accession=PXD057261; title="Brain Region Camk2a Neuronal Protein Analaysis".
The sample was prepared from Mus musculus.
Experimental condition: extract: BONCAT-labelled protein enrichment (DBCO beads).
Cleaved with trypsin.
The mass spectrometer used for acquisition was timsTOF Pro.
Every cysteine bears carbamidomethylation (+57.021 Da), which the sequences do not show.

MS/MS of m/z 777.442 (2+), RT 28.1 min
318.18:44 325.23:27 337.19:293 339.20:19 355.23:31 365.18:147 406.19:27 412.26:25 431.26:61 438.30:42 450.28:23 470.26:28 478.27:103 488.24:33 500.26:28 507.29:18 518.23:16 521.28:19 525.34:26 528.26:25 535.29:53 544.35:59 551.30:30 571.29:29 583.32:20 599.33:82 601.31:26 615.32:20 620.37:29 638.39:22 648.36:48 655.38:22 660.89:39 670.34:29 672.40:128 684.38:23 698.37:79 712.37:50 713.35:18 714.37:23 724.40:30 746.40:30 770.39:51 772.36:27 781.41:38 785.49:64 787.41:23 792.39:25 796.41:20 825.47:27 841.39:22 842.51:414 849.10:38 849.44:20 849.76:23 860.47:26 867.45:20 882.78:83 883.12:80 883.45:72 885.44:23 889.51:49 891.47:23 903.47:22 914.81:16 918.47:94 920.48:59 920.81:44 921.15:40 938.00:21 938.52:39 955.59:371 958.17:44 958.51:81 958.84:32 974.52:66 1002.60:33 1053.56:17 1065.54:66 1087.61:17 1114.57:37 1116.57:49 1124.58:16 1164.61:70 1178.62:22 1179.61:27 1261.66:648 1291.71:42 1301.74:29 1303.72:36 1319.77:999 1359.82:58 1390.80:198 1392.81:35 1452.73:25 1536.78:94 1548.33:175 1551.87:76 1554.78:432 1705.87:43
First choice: YAPD(-h2o)GIIGLQLINGK
How sure: probable, 85%
Mods: dehydration on D4 | Molecular formula: C72H116N18O20 | Calculated mass: 1552.8613 Da | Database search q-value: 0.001 | Residues whose order the peaks leave open: P3-I6, N13-K15
Annotation: 318.18 y3; 355.23 LQL internal; 365.18 PD(-h2o)GI internal; 412.26 IGLQ internal; 431.26 y4; 478.27 PD(-h2o)GII internal; 535.29 PD(-h2o)GIIG internal; 544.35 y5; 655.38 y6-NH3; 672.40 y6; 684.38 a7; 712.37 b7; 785.49 y7; 842.51 y8; 955.59 y9; 1319.77 y13; 1390.80 y14